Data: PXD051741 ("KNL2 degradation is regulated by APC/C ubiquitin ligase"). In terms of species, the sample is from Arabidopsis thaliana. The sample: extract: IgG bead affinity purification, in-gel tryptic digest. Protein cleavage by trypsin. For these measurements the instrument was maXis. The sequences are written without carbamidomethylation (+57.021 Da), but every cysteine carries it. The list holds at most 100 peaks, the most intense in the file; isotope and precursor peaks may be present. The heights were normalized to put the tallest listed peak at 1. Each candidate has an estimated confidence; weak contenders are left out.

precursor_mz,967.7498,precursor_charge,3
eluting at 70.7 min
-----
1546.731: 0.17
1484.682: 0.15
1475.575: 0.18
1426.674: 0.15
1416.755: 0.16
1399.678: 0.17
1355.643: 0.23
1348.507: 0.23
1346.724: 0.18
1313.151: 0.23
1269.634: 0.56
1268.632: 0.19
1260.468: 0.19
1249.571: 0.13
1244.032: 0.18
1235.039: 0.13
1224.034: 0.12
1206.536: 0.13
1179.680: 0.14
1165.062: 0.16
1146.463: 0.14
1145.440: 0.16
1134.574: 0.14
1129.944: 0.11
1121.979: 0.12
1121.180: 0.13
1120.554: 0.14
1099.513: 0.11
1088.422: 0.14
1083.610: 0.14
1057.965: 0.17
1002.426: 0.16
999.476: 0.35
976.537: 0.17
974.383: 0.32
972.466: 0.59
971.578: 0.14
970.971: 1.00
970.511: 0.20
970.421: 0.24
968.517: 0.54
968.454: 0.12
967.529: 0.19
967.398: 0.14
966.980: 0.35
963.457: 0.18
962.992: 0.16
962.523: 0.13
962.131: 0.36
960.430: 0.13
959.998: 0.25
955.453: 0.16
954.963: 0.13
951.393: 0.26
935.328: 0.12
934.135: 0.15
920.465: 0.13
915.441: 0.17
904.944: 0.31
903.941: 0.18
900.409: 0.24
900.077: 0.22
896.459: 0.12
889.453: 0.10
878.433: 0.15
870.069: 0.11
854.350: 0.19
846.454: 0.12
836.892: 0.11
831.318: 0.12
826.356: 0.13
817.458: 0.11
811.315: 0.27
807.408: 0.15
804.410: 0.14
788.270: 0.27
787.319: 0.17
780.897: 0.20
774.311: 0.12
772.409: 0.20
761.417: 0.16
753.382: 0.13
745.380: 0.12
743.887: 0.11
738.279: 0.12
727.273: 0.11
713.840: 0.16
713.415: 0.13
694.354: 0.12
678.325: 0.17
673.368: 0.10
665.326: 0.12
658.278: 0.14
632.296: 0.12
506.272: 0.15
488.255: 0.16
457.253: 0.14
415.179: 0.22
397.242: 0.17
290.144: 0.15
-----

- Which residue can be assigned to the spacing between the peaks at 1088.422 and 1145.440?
  The match is glycine (G): gap 57.018, residue mass 57.021.

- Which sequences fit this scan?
  DVAEGWELVENLAQSDGNYNEDYDR, almost certain, 99%

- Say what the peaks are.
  [(290.144, "y2"), (415.179, "b4"), (658.278, "b6"), (738.279, "y12++"), (787.319, "b7"), (811.315, "y6"), (974.383, "y7"), (999.476, "b9"), (1057.965, "y18++"), (1088.422, "y8"), (1145.440, "y9"), (1244.032, "y21++"), (1260.468, "y10"), (1355.643, "b12"), (1426.674, "b13")]

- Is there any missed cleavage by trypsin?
  Missed sites: 0.

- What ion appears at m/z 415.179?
  Assignment for m/z 415.179: b4, i.e. the first 4 residues (DVAE), charge 1+.

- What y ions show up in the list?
  y2, y6, y7, y8, y9, y10, y12, y18 and y21.